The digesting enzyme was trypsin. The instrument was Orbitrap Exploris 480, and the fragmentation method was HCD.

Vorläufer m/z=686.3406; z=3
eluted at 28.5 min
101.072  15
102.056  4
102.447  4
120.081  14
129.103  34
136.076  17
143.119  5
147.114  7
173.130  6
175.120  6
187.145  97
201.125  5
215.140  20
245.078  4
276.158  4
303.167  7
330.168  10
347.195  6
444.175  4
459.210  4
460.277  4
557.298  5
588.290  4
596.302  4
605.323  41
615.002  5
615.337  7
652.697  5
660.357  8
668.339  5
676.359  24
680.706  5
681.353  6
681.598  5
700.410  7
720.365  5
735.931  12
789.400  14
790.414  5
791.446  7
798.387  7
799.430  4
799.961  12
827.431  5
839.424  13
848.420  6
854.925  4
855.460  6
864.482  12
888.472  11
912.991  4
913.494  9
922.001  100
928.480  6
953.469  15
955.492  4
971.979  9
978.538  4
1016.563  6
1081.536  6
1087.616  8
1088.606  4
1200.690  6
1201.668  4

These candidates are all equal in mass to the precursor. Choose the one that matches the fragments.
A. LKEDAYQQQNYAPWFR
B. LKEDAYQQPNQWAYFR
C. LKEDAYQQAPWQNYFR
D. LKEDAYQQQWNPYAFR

Final answer: A, LKEDAYQQQNYAPWFR. Matching the b and y ions to the spectrum gives 10 for A, 5 for B, 5 for C and 6 for D.

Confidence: 99%
Matched peaks: 101.072 immonium Q | 102.056 immonium E | 120.081 immonium F | 136.076 immonium Y | 175.120 y1 | 303.167 y4(2+) | 330.168 y5-NH3(2+) | 557.298 b5 | 588.290 y4-NH3 | 605.323 y4 | 676.359 y5 | 720.365 b6 | 839.424 y6 | 848.420 b7 | 953.469 y7 | 1081.536 y8
Further peaks fit a co-eluting peptide: TIDEQAAKLAKVEAELAEK, 3+, precursor 686.38. Ions: 147.114 y1 | 215.140 b2 | 276.158 y2 | 347.195 y3 | 459.210 b4 | 460.277 y4 | 660.357 y6 | 789.400 y7 | 888.472 y8 | 1016.563 y9 | 1200.690 y11